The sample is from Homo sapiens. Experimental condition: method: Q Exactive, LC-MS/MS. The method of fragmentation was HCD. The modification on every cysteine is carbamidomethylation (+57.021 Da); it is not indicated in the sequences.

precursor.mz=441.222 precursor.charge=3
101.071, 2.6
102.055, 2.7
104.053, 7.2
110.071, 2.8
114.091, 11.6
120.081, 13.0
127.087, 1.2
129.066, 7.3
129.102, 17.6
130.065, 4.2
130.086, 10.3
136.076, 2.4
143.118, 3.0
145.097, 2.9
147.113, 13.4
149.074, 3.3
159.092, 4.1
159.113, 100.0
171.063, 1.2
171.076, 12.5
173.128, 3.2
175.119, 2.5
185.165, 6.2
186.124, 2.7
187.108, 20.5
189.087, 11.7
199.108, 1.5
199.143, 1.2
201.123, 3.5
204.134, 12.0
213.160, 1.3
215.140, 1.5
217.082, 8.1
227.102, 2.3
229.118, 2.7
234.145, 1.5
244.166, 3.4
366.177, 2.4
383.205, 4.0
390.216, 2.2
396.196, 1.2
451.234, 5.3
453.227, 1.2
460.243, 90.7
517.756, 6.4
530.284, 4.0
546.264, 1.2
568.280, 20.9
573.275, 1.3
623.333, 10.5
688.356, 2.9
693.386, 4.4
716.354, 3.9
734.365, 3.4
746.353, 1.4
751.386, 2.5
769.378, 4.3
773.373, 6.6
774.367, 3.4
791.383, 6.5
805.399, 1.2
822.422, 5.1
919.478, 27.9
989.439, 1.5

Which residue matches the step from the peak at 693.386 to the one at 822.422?
They sit 129.036 apart, and that matches glutamate (E) (residue mass 129.043).

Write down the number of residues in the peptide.
11 amino acid residues.

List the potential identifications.
SVTDPERFWGK (confidence 99%)

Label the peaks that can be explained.
102.055 [imm E] | 120.081 [imm F] | 129.102 [y1-18] | 130.086 [y1-17] | 147.113 [y1] | 159.092 [imm W] | 159.113 [a2] | 173.128 [int. VT-28] | 186.124 [y2-18] | 187.108 [b2] | 189.087 [int. TD-28] | 199.108 [int. PE-28] | 201.123 [int. VT] | 204.134 [y2] | 217.082 [int. TD] | 227.102 [int. PE] | 383.205 [int. PER] | 390.216 [y3] | 451.234 [y7-18^2] | 460.243 [y7^2] | 517.756 [y8^2] | 568.280 [y9^2] | 693.386 [y5] | 716.354 [int. PERFW] | 773.373 [int. PERFWG] | 805.399 [y6-17] | 822.422 [y6] | 919.478 [y7]

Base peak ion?
Identity of m/z 159.113: a2 - the first 2 residues (SV), charge 1+, minus CO.

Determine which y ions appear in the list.
y1, y2, y3, y5, y6, y7, y8 and y9.

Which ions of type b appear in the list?
b2.